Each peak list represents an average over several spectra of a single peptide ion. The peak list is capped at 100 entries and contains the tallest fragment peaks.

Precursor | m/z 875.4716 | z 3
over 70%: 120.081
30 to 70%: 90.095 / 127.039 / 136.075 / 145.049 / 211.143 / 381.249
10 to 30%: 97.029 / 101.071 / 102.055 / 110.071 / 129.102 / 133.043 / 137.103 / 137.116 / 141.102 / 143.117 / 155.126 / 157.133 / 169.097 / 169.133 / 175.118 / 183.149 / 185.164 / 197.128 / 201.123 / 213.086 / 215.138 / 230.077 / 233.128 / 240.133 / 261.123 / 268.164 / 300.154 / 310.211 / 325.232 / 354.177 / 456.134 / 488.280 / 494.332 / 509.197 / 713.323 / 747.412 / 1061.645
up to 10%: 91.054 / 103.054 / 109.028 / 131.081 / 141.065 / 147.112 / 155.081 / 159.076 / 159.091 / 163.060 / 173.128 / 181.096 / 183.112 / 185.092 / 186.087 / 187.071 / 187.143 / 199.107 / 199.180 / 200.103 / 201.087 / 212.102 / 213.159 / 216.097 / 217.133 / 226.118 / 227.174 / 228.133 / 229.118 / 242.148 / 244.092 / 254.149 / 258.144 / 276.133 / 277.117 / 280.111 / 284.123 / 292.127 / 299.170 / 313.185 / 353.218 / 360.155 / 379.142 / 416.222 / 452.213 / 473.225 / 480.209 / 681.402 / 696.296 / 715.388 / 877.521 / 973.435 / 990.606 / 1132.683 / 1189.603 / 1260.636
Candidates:
1. PEIDGSRRLGVALATAESVVDAIER: uncertain
Peak assignments: {"imm E": 102.055, "y1": 175.118, "a2": 199.107, "y4": 488.280, "y11": 1189.603, "y12": 1260.636}

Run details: organism=Escherichia coli. Peptide fragmentation: HCD.